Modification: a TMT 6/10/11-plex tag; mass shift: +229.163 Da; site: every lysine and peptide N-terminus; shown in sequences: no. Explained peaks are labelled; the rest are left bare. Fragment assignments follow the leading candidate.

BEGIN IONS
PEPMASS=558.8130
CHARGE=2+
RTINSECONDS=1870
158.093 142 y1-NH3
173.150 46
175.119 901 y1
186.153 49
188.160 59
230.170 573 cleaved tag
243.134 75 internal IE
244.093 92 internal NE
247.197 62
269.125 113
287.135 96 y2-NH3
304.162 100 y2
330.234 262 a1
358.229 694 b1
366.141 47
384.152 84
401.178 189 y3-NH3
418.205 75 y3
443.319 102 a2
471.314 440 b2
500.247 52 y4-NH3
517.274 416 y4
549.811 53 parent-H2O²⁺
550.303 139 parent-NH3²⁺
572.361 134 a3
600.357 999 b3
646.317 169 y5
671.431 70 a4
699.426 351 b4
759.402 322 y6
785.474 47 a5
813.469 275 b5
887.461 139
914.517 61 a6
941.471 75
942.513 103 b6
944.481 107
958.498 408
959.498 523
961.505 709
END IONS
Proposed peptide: QIEVNER 0.99
Mods: only the fixed ones; Elemental formula: C44[13C]4H82N13[15N]O16; Calculated monoisotopic mass: 1115.6138 Da; Matched intensity: 74%; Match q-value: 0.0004; Neutral mass: 1115.611 Da; Order not shown by the fragments: none

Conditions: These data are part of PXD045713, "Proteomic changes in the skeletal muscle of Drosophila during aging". The sample was sourced from Drosophila melanogaster. Conditions of this sample: run type: fraction series; strain: w1118; material: thorax (skeletal muscle), male; mixed conditions: age 1 week and 8 weeks; fraction: 2. enzyme=trypsin. The instrument in this experiment was Orbitrap Fusion; ions were fragmented by HCD.